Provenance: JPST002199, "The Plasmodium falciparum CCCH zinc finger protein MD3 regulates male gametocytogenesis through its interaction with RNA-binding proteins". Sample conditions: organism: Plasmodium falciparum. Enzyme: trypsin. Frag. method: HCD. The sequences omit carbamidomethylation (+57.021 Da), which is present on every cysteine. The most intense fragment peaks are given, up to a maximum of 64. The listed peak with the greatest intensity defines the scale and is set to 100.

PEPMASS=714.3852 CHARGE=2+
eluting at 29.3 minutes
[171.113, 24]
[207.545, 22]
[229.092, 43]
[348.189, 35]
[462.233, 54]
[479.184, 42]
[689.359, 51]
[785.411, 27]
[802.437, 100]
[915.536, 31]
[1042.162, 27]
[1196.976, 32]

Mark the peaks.
348.189 (y3 +SNK), 462.233 (y4 +N), 689.359 (y6 +NI), 802.437 (y7 +L), 915.536 (y8 +I), 171.113 (b2 +GI), 785.411 (y7-NH3), 229.092 (internal-NN)

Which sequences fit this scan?
GINNNILNINSNK, 99%

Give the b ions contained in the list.
b2.

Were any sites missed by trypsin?
No site was missed.